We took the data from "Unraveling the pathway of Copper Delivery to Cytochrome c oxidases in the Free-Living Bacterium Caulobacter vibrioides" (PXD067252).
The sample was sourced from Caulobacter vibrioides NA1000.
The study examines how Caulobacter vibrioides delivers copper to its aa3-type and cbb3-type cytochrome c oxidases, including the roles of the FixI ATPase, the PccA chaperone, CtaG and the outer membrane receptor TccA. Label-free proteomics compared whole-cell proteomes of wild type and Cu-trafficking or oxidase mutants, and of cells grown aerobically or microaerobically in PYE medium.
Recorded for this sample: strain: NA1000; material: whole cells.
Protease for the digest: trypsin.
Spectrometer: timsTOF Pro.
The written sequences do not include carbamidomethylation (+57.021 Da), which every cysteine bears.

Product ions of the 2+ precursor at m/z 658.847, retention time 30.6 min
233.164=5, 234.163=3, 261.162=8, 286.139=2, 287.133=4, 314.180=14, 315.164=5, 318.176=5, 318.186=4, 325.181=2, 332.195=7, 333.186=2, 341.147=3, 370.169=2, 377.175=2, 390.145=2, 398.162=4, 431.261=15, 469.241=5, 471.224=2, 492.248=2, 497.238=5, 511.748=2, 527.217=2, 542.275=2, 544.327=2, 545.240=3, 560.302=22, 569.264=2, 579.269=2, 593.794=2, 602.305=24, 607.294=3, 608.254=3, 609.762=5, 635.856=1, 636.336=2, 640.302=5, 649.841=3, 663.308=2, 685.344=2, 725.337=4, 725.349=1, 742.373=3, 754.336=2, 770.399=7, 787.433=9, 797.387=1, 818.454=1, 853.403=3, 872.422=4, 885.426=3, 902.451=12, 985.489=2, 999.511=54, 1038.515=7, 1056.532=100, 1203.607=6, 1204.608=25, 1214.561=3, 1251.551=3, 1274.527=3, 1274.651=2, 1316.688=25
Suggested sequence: IFGPDQVEVQGK [99%]
Monoisotopic mass: 1315.6772 Da; Intensity explained: 72%; Bond coverage: 8 of 11; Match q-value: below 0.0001; Protein's organism: Caulobacter vibrioides; Observed mass: 1315.679 Da; Order taken from the database: Q6-V7, Q10-K12
Fragment assignments:
1056.532	y10+
999.511	y9+
1316.688	prec+
602.305	y11++
560.302	y5+
431.261	y4+
314.180	y3-H2O+
902.451	y8+
787.433	y7+
261.162	b2+
1038.515	y10-H2O+
770.399	y7-NH3+
332.195	y3+
1203.607	y11+
640.302	b6-H2O+
315.164	y3-NH3+
233.164	a2+
318.186	b3+
341.147	int(PDQ)
885.426	y8-NH3+
649.841	prec-H2O++
985.489	b9+
593.794	y11-NH3++